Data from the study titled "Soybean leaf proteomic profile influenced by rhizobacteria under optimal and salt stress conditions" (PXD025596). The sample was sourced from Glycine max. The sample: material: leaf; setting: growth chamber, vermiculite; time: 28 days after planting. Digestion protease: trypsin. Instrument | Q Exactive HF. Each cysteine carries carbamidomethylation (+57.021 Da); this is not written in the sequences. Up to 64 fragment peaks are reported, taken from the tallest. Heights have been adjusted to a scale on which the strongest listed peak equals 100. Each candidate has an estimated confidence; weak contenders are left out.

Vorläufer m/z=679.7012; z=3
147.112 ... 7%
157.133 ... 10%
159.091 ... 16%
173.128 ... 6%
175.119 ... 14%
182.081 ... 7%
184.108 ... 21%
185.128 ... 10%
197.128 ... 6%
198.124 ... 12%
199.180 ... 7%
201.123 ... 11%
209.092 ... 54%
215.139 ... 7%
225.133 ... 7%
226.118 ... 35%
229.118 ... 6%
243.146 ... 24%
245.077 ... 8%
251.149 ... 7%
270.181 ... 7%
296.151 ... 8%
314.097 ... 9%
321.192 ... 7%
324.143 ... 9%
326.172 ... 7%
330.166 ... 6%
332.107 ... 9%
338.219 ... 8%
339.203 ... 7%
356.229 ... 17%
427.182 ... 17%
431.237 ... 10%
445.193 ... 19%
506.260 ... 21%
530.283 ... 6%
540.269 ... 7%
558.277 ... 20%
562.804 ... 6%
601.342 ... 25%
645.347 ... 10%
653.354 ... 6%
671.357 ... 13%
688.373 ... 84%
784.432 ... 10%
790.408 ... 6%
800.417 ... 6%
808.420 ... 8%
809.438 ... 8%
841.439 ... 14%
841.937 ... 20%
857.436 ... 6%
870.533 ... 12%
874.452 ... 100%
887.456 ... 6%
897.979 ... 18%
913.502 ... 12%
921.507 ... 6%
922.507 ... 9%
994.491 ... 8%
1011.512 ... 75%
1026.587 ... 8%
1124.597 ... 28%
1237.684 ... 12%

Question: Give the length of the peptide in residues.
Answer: A total of 17 residues.

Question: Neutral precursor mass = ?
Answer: Mass (neutral) 2036.082 Da, computed as (m/z − 1.00728) × 3.

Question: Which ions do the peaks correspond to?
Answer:
y1+ +R 175.119
y3+ +QQ 431.237
y5+ +GI 601.342
y6+ +S 688.373
y7+ +W 874.452
y8+ +H 1011.512
y8++ 506.260
y9+ +I 1124.597
y9++ 562.804
y10+ +L 1237.684
y14++ 841.439
y15++ +L 897.979
b2+ +NK 243.146
b3+ +L 356.229
b7+ 800.417
b8+ +L 913.502
b9+ +I 1026.587
y7-NH3+ 857.436
y8-NH3+ 994.491
b2-H2O+ 225.133
b2-NH3+ 226.118
b3-H2O+ 338.219
b3-NH3+ 339.203
int(SL-CO) 173.128
int(SL) 201.123
int(LD) 229.118
int(DE) 245.077
int(IH) 251.149
int(HW-CO) 296.151
int(DES-H2O) 314.097
int(HW) 324.143
int(ESL) 330.166
int(DES) 332.107
int(LDES) 445.193
imm(W) 159.091
y14++ M+1 841.937

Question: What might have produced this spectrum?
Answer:
1. NKLDESLLIHWSGIQQR	99%

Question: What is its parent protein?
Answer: Monocopper oxidase-like protein SKU5 (LOC100788318, I1K0L3), residues 80 to 96 (shared; other genes: 1).